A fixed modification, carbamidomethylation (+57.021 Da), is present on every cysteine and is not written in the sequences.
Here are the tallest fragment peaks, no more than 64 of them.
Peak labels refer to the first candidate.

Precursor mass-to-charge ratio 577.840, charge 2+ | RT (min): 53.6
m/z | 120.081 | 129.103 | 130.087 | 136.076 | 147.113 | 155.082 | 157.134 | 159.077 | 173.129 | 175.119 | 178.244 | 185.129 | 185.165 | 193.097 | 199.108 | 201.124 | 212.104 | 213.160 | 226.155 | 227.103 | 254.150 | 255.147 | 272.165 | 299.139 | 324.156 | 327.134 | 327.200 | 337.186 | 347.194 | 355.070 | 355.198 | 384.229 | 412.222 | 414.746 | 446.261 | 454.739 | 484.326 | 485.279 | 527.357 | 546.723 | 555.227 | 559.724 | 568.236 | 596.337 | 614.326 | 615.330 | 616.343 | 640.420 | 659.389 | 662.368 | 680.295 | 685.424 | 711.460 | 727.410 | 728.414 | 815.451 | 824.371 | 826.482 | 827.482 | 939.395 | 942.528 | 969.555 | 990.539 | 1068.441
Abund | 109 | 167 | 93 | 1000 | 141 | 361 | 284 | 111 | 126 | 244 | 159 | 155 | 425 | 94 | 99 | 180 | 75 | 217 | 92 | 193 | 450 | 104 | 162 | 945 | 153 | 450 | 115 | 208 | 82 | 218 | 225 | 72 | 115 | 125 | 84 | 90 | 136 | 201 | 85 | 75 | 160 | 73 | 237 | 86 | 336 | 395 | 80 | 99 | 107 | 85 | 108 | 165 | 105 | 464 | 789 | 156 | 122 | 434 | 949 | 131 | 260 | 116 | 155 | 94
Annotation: 129.10 [y1-H2O+]; 130.09 [y1-NH3+]; 147.11 [y1+]; 185.17 [a2+]; 213.16 [b2+]; 327.20 [b3+]; 347.19 [y3+]; 414.75 [y8++]; 446.26 [y4+]; 596.34 [b6+]; 942.53 [y9+]
ID: LVNPTALVAEK
Assignment confidence: likely
Measured neutral mass: 1153.665 Da

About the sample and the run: Sample origin: Moorella thermoacetica ATCC 39073. Recorded for this sample: strain: ATCC 39073. Proteolytic enzyme: trypsin. The spectra come from Orbitrap Fusion Lumos, and fragmentation was by HCD.